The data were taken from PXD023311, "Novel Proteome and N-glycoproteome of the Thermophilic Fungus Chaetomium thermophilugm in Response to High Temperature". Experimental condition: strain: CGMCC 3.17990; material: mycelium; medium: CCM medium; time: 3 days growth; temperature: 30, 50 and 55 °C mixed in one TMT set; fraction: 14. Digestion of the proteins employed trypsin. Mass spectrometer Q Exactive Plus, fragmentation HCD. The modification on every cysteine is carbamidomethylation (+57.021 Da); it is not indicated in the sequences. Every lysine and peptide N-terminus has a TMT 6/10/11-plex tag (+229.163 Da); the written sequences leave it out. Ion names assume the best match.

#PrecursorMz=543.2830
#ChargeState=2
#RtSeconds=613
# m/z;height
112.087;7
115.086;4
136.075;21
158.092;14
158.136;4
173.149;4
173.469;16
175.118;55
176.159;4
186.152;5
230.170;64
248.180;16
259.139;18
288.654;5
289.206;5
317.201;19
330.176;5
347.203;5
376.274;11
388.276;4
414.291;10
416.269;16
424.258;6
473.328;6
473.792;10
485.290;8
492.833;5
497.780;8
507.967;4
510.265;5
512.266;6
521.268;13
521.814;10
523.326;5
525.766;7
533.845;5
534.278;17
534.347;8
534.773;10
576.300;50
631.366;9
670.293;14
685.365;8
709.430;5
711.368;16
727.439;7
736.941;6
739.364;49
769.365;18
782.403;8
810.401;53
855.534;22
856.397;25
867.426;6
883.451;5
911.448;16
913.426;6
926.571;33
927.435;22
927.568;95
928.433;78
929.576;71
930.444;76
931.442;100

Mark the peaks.
- y(1), 175.118
- y(3), 347.203
- y(4), 510.265
- y(5), 670.293
- y(6), 769.365
- b(1), 317.201
- b(2), 416.269
- b(3), 576.300
- b(4), 739.364
- b(5), 810.401
- b(6), 911.448
- y(1)-17, 158.092
- y(2)-17, 259.139
- y(3)-17, 330.176
- a(1), 289.206
- a(2), 388.276
- a(4), 711.368
- a(5), 782.403
- a(6), 883.451
- precursor-18^2, 534.278
- precursor-17^2, 534.773
- R-17 immonium, 112.087
- Y immonium, 136.075
- cleaved tag, 230.170

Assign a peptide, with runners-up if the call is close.
SVCYATR
Estimated confidence: 99%